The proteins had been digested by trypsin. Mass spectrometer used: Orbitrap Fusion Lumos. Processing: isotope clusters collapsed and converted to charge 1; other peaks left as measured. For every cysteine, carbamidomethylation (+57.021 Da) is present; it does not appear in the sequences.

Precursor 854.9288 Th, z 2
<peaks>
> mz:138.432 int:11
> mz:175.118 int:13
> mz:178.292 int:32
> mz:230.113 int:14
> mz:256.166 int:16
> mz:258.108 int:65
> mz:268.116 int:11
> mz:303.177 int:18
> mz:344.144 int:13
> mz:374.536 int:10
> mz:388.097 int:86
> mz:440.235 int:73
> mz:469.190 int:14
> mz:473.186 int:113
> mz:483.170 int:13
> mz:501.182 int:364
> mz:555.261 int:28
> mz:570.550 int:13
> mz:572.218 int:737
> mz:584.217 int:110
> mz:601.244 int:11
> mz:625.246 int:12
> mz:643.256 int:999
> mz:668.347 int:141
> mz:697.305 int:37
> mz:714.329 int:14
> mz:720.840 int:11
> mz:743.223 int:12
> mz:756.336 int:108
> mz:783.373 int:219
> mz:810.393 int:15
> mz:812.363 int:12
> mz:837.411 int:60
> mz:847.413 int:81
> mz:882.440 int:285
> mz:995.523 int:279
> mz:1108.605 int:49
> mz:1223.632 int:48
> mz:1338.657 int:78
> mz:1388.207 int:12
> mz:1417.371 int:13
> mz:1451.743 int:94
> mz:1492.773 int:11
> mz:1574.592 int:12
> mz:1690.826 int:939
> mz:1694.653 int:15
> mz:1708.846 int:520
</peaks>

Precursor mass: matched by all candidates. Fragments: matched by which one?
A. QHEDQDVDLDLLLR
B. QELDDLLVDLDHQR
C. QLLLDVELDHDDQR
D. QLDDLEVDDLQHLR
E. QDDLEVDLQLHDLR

B = QELDDLLVDLDHQR. The b and y ions that match come to 1 for A, 15 for B, 2 for C, 3 for D and 3 for E.

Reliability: 99%
Peak labels: {"y1": 175.12, "y2": 303.18, "y3": 440.24, "y4": 555.26, "y5": 668.35, "y6": 783.37, "y7": 882.44, "y8": 995.52, "y9": 1108.61, "y10": 1223.63, "y11": 1338.66, "y12": 1451.74, "b2": 258.11, "b5": 601.24, "b6": 714.33, "b4-NH3": 469.19, "b5-NH3": 584.22, "b6-NH3": 697.31, "b7-NH3": 810.39, "a2": 230.11, "p": 1708.85, "int. LDD": 344.14, "int. ELDD": 473.19}